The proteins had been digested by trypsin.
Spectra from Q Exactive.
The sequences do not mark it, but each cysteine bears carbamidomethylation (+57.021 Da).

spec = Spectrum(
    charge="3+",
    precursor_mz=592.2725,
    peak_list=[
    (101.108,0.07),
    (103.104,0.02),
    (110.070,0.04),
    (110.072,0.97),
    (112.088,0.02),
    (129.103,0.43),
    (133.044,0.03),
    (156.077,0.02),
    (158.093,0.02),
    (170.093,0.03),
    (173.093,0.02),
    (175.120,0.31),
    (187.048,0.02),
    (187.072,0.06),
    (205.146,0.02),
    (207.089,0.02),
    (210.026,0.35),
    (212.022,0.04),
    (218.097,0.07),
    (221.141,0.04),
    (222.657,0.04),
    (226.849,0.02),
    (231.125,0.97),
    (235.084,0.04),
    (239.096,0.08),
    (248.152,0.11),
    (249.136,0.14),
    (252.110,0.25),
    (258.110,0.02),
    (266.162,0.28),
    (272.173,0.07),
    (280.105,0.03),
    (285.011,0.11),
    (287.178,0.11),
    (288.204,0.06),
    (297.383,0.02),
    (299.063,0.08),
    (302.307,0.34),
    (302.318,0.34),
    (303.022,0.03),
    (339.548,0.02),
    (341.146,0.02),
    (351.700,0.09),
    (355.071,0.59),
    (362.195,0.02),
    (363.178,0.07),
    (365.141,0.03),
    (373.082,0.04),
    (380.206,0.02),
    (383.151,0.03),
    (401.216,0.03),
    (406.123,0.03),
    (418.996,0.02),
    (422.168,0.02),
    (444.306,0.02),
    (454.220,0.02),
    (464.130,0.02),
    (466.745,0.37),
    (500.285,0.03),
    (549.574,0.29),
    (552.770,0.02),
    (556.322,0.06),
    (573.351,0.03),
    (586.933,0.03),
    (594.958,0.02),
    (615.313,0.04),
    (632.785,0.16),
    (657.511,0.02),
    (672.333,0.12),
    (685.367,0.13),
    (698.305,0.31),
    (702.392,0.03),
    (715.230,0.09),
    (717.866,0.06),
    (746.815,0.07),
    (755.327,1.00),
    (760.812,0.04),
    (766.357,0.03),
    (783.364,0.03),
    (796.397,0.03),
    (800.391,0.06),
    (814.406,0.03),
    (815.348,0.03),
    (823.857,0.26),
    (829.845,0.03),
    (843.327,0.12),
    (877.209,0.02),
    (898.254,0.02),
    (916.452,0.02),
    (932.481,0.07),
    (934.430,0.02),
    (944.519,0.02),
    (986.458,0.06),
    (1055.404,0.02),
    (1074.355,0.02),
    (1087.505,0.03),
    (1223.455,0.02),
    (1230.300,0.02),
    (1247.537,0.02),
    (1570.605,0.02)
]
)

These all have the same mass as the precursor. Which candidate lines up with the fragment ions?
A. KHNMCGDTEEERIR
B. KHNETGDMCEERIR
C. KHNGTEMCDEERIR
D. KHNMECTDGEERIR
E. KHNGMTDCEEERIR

The answer is A. Compare the matched b and y ions: 19 for A, 13 for B, 13 for C, 14 for D and 13 for E.

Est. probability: 0.99
What each peak is:
101.108	a1
110.072	immonium H
112.088	immonium R-NH3
133.044	immonium C(cam)
158.093	y1-NH3
175.120	y1
222.657	y3²⁺
248.152	b2-H2O
249.136	b2-NH3
252.110	int. HN
266.162	b2
287.178	y4²⁺
288.204	y2
351.700	y5²⁺
362.195	b3-H2O
363.178	b3-NH3
380.206	b3
383.151	int. HNM
406.123	int. NMC
422.168	b7²⁺
444.306	y3
464.130	int. MCGD
466.745	y7²⁺
549.574	y13³⁺
552.770	y9²⁺
556.322	y4-NH3
573.351	y4
632.785	y10²⁺
685.367	y5-NH3
698.305	y11²⁺
702.392	y5
746.815	y12-NH3²⁺
755.327	y12²⁺
814.406	y6-NH3
815.348	y13-NH3²⁺
823.857	y13²⁺
843.327	b7
932.481	y7
1055.404	b9-H2O
1087.505	y9-NH3
1247.537	y10-NH3